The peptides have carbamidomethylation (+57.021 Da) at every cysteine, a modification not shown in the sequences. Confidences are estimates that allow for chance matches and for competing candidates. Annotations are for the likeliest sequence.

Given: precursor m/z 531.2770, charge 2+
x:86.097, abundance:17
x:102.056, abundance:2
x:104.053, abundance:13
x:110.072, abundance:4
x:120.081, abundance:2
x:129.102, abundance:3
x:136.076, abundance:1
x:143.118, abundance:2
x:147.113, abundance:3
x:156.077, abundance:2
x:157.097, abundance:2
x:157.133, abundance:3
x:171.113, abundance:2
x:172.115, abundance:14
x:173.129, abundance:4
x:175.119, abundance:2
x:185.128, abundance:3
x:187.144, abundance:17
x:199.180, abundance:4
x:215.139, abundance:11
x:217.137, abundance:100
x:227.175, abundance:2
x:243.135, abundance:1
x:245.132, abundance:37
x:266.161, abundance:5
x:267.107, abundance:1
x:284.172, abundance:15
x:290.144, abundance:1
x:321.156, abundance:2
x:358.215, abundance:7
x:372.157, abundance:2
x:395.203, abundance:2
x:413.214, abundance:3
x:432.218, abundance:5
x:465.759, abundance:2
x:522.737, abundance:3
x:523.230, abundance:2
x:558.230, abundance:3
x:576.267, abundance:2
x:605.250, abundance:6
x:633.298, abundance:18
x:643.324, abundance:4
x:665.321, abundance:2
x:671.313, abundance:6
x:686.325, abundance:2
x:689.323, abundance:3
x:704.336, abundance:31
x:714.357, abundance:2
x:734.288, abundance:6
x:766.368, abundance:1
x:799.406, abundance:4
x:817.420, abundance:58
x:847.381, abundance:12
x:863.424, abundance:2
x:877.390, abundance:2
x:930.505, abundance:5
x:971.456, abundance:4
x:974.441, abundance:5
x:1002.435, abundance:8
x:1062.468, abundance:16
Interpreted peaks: 86.097 L/I immonium, 102.056 E immonium, 104.053 M immonium, 110.072 H immonium, 129.102 y1-18, 136.076 Y immonium, 147.113 y1, 157.133 int(LA-28), 185.128 int(LA), 199.180 int(IL-28), 217.137 a2, 227.175 int(IL), 245.132 b2, 266.161 y2-18, 267.107 int(EH), 284.172 y2, 358.215 b3, 395.203 y3-18, 413.214 y3, 465.759 y8^2, 633.298 y5, 686.325 y6-18, 704.336 y6, 799.406 y7-18, 817.420 y7, 930.505 y8
Likeliest peptide: MILAGYEHK
Probability: 0.99
Mods: none
Calculated mass: 1060.5376 Da
Error: +1.8 ppm
Backbone bonds with an ion: 7 of 8
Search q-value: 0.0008

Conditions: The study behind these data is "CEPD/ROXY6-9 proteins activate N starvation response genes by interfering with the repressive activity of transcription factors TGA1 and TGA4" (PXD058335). Biological source: Arabidopsis thaliana. The peptides come from proteins digested with trypsin. Spectra from Q Exactive HF. Processing: isotope clusters collapsed and converted to charge 1; other peaks left as measured.